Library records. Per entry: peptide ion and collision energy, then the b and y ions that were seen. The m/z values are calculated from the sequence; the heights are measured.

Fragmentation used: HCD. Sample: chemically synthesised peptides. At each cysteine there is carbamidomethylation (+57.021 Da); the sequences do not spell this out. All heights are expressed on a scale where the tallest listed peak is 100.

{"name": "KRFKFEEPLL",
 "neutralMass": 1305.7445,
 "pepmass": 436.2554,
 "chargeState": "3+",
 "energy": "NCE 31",
 "ions": {"132.1019": [100, "y1"],"245.1860": [8, "y2"],"285.2033": [6, "b2"],"354.2212": [6, "b5(2+)"],"418.7425": [11, "b6(2+)"],"483.2638": [67, "b7(2+)"],"531.7902": [83, "b8(2+)"],"560.3667": [9, "b4"],"588.3322": [30, "b9(2+)"],"707.4351": [9, "b5"],"836.4777": [15, "b6"],"965.5203": [44, "b7"]}}

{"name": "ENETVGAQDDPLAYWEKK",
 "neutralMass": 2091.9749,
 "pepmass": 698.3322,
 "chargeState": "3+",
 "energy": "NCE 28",
 "ions": {"147.1128": [9, "y1"],"244.0928": [18, "b2"],"275.2078": [10, "y2"],"373.1354": [8, "b3"],"517.7871": [14, "y8(2+)"],"590.3297": [6, "y4"],"696.8433": [10, "y11(2+)"],"732.3619": [9, "y12(2+)"],"753.3930": [11, "y5"],"760.8726": [100, "y13(2+)"],"810.4069": [36, "y14(2+)"],"824.4301": [7, "y6"],"860.9307": [24, "y15(2+)"],"925.4520": [19, "y16(2+)"],"1034.5669": [25, "y8"],"1149.5939": [5, "y9"],"1264.6208": [8, "y10"]}}

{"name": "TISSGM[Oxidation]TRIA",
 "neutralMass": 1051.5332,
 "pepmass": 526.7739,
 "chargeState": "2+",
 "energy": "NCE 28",
 "ions": {"203.1390": [1, "y2"],"215.1390": [39, "b2"],"302.1711": [5, "b3"],"304.1653": [1, "y5(2+)"],"332.6760": [1, "y6(2+)"],"359.2401": [1, "y3"],"376.1920": [2, "y7(2+)"],"389.2031": [1, "b4"],"419.7080": [26, "y8(2+)"],"425.7080": [1, "b8(2+)"],"460.2878": [4, "y4"],"476.2500": [5, "y9(2+)"],"482.2500": [1, "b9(2+)"],"607.3232": [3, "y5"],"664.3447": [14, "y6"],"751.3767": [18, "y7"],"838.4088": [100, "y8"],"850.4088": [1, "b8"],"951.4928": [1, "y9"]}}

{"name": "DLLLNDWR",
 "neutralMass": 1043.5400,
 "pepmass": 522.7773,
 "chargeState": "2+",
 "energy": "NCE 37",
 "ions": {"175.1190": [11, "y1"],"229.1183": [47, "b2"],"342.2024": [7, "b3"],"352.1797": [1, "y5(2+)"],"361.1983": [100, "y2"],"476.2252": [4, "y3"],"590.2681": [26, "y4"],"703.3522": [43, "y5"],"816.4363": [28, "y6"],"929.5203": [1, "y7"]}}

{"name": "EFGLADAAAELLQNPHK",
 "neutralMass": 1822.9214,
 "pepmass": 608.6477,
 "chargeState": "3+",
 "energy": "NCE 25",
 "ions": {"147.1128": [4, "y1"],"381.2245": [10, "y3"],"560.8091": [12, "y10(2+)"],"596.3276": [11, "y11(2+)"],"623.3260": [12, "y5"],"653.8411": [38, "y12(2+)"],"689.3597": [100, "y13(2+)"],"736.4100": [12, "y6"],"774.4125": [30, "y15(2+)"],"849.4941": [10, "y7"],"1049.5739": [7, "y9"]}}

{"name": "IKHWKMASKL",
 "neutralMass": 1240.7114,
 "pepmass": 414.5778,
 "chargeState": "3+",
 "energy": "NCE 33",
 "ions": {"132.1019": [100, "y1"],"242.1863": [19, "b2"],"260.1969": [36, "y2"],"347.2289": [33, "y3"],"379.2452": [22, "b3"],"418.2660": [33, "y4"],"491.7682": [20, "b8(2+)"],"500.7735": [80, "y8(2+)"],"549.3065": [42, "y5"],"555.8157": [7, "b9(2+)"],"564.8210": [39, "y9(2+)"],"565.3245": [28, "b4"],"677.4014": [37, "y6"],"863.4808": [36, "y7"],"1000.5397": [15, "y8"]}}

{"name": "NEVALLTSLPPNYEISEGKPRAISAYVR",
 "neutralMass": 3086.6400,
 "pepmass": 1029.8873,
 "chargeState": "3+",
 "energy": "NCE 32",
 "ions": {"175.1190": [18, "y1"],"244.0928": [37, "b2"],"343.1612": [43, "b3"],"414.1983": [43, "b4"],"437.2507": [1, "y3"],"527.2824": [24, "b5"],"609.3593": [4, "y11(2+)"],"640.3665": [19, "b6"],"708.4039": [2, "y6"],"717.3966": [4, "y13(2+)"],"741.4141": [3, "b7"],"773.9387": [2, "y14(2+)"],"779.4410": [2, "y7"],"838.4600": [2, "y15(2+)"],"919.9916": [2, "y16(2+)"],"977.0131": [2, "y17(2+)"],"1025.5394": [9, "y18(2+)"],"1074.0658": [100, "y19(2+)"],"1130.6079": [10, "y20(2+)"],"1174.1239": [15, "y21(2+)"],"1217.7113": [3, "y11"],"1224.6477": [22, "y22(2+)"],"1281.1897": [12, "y23(2+)"],"1337.7318": [4, "y24(2+)"],"1373.2504": [3, "y25(2+)"]}}

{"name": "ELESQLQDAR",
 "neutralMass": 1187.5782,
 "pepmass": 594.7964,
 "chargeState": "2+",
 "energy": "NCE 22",
 "ions": {"175.1190": [14, "y1"],"243.1339": [39, "b2"],"246.1561": [32, "y2"],"361.1830": [60, "y3"],"365.6957": [4, "y6(2+)"],"372.1765": [21, "b3"],"409.2118": [19, "y7(2+)"],"459.2086": [5, "b4"],"473.7331": [26, "y8(2+)"],"489.2416": [88, "y4"],"530.2751": [9, "y9(2+)"],"587.2672": [11, "b5"],"602.3256": [100, "y5"],"700.3512": [11, "b6"],"730.3842": [32, "y6"],"817.4163": [84, "y7"],"828.4098": [5, "b7"],"943.4367": [5, "b8"],"946.4589": [58, "y8"],"1014.4738": [1, "b9"]}}

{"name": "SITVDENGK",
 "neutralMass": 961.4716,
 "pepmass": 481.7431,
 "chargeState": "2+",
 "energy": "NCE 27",
 "ions": {"147.1128": [4, "y1"],"201.1234": [29, "b2"],"204.1343": [2, "y2"],"302.1711": [6, "b3"],"318.1772": [4, "y3"],"381.6851": [7, "y7(2+)"],"447.2198": [6, "y4"],"562.2467": [26, "y5"],"661.3151": [18, "y6"],"762.3629": [100, "y7"]}}

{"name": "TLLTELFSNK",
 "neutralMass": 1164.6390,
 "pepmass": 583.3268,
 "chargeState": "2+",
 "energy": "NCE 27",
 "ions": {"147.1128": [5, "y1"],"215.1390": [88, "b2"],"261.1557": [4, "y2"],"328.2231": [10, "b3"],"348.1878": [12, "y3"],"429.2708": [5, "b4"],"476.2609": [11, "y8(2+)"],"495.2562": [12, "y4"],"558.3134": [2, "b5"],"608.3402": [12, "y5"],"737.3828": [22, "y6"],"838.4305": [59, "y7"],"951.5146": [100, "y8"]}}

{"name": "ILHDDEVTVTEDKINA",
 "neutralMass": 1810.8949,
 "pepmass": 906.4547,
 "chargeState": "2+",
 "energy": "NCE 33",
 "ions": {"204.0979": [19, "y2"],"317.1819": [12, "y3"],"364.2343": [100, "b3"],"445.2769": [28, "y4"],"479.2613": [36, "b4"],"560.3038": [13, "y5"],"594.2882": [33, "b5"],"689.3464": [10, "y6"],"723.3308": [79, "b6"],"748.3674": [12, "b13(2+)"],"790.3941": [35, "y7"],"793.3707": [60, "y14(2+)"],"804.9094": [24, "b14(2+)"],"822.3992": [81, "b7"],"849.9127": [12, "y15(2+)"],"861.9308": [9, "b15(2+)"],"889.4625": [18, "y8"],"923.4469": [47, "b8"],"990.5102": [30, "y9"],"1022.5153": [53, "b9"],"1123.5630": [21, "b10"],"1218.6212": [8, "y11"],"1252.6056": [15, "b11"],"1333.6482": [10, "y12"],"1367.6326": [33, "b12"],"1448.6750": [13, "y13"]}}

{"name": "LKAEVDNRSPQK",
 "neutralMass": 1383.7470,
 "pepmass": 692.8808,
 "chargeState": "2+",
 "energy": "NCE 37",
 "ions": {"147.1128": [9, "y1"],"242.1863": [26, "b2"],"313.2234": [18, "b3"],"372.2242": [12, "y3"],"442.2660": [4, "b4"],"459.2562": [11, "y4"],"472.2514": [4, "y8(2+)"],"572.2913": [19, "y10(2+)"],"615.3573": [5, "y5"],"636.3387": [20, "y11(2+)"],"656.3614": [3, "b6"],"729.4002": [49, "y6"],"844.4272": [28, "y7"],"943.4955": [35, "y8"],"1013.5374": [7, "b9"],"1072.5382": [35, "y9"],"1143.5753": [100, "y10"],"1238.6488": [5, "b11"]}}

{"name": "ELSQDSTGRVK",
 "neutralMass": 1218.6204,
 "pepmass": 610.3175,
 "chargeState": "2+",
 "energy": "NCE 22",
 "ions": {"147.1128": [17, "y1"],"243.1339": [12, "b2"],"458.2245": [10, "b4"],"459.3038": [12, "y4"],"489.2542": [100, "y9(2+)"],"545.7962": [84, "y10(2+)"],"573.2515": [26, "b5"],"647.3835": [75, "y6"],"762.4105": [76, "y7"],"977.5010": [48, "y9"],"1073.5222": [17, "b10"]}}